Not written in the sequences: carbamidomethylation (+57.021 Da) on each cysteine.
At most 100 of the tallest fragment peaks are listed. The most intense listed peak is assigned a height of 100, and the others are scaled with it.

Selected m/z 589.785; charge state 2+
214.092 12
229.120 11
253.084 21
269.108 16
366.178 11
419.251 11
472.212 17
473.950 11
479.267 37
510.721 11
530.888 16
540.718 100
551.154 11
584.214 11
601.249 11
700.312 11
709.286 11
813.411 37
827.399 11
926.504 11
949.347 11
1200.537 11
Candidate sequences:
1. IDNEEVLIM(+15.99)S | 0.99
Modifications: oxidation on M9 | Theoretical neutral mass: 1177.5537 Da | Share of listed intensity explained: 34% | Backbone bonds with an ion: 6 of 9 | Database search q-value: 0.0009 | Protein: Co-chaperonin GroES (groES, P0A6G1) | Protein positions: 78-87 | Order not shown by the fragments: I1-D2, N3-E4, M9-S10
Peak assignments: 229.12 b(2), 253.08 y(2), 366.18 y(3), 472.21 b(4), 584.21 b(5)-NH3, 601.25 b(5), 700.31 b(6), 813.41 b(7), 926.50 b(8)

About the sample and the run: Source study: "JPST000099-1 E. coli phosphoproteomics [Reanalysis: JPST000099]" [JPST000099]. The origin of the sample is Escherichia coli. Sample conditions: extract: phosphopeptide enrichment. The digesting enzyme was trypsin. The mass spectrometer was TripleTOF 5600.